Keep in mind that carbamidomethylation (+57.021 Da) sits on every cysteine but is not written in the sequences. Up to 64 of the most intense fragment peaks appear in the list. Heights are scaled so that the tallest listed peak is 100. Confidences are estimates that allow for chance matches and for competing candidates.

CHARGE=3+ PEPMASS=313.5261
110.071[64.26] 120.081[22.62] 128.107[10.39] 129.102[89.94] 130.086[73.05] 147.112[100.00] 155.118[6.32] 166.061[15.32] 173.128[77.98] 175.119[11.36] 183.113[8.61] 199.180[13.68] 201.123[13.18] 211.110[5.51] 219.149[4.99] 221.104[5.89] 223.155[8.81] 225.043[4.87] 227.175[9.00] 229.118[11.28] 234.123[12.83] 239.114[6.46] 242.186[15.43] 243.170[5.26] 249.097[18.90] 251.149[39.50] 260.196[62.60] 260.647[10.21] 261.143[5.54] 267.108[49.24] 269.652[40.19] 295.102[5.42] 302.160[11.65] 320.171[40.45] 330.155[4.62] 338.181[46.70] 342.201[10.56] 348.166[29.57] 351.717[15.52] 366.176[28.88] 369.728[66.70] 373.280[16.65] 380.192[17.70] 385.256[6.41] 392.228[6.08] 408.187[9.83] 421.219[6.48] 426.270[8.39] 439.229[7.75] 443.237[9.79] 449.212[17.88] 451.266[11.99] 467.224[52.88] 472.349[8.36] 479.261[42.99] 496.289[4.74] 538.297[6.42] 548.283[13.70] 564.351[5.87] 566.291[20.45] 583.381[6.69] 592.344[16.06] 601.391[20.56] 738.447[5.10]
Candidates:
  SIHEVILK - 99%
Modifications: none; Chemical formula: C43H75N11O12; Calculated monoisotopic mass: 937.5597 Da; Mass error: -3.4 ppm; Protein's organism: Homo sapiens; Measured neutral mass: 937.556 Da; Order taken from the database: none
Ions assigned: 110.071: immonium H, 129.102: y1-H2O, 130.086: y1-NH3, 147.112: y1, 173.128: a2, 183.113: b2-H2O, 199.180: int(IL-CO), 201.123: b2, 223.155: int(IH-CO), 227.175: int(IL), 229.118: int(EV), 239.114: int(HE-CO), 242.186: y2-H2O, 243.170: y2-NH3, 249.097: int(HE-H2O), 251.149: int(IH), 260.196: y2, 267.108: int(HE), 320.171: b3-H2O, 338.181: b3, 342.201: int(EVI), 348.166: int(HEV-H2O), 366.176: int(HEV), 369.728: y6^2, 373.280: y3, 380.192: int(IHE), 426.270: y7^2, 439.229: a4, 449.212: b4-H2O, 467.224: b4, 472.349: y4, 479.261: int(IHEV), 538.297: a5, 548.283: b5-H2O, 566.291: b5, 583.381: y5-H2O, 601.391: y5, 738.447: y6

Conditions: Origin (species): Homo sapiens. Protease used: trypsin. Peptide fragmentation: HCD.